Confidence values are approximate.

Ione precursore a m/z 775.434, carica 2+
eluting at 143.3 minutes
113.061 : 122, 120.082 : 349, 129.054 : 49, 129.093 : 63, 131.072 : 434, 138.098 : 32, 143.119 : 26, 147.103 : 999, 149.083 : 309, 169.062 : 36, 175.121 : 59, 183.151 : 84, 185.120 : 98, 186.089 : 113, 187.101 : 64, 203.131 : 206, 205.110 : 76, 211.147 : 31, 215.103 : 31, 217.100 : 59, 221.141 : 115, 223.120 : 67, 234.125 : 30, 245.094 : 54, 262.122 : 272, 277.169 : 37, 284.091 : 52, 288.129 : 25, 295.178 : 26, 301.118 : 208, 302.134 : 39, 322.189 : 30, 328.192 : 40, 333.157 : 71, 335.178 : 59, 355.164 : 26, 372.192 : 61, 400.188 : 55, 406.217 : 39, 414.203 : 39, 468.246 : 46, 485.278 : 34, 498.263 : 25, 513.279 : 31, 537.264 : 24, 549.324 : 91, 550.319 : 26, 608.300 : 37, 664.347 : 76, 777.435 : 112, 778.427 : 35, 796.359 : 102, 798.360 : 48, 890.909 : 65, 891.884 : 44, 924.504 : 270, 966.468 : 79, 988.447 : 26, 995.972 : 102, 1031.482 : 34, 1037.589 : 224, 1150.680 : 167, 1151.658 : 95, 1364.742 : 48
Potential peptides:
#1 GQDVLLFIDNIFR - confident, 99%
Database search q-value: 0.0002
Protein: ATP synthase F(1) complex subunit beta, mitochondrial (ATP5F1B, P06576)
Residues: 298-310
Measured neutral mass: 1548.853 Da
Termini: one end was not made by the enzyme
Matched peaks: y1 +R = 175.121, y2 +F = 322.189, y4 +NI = 549.324, y5 +D = 664.347, y6 +I = 777.435, y7 +F = 924.504, y8 +L = 1037.589, y9 +L = 1150.680, b2 +GQ = 186.089, b3 +D = 301.118, b4 +V = 400.188, b5 +L = 513.279, b2-NH3 = 169.062, b3-NH3 = 284.091, a4 = 372.192, a5 = 485.278, DVL internal = 328.192, F immonium = 120.082

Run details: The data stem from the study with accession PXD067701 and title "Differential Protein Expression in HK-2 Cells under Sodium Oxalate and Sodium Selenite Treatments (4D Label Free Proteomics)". The origin of the sample is Homo sapiens. Digestion: trypsin. The mass spectrometer used was Q Exactive, with HCD as the fragmentation method.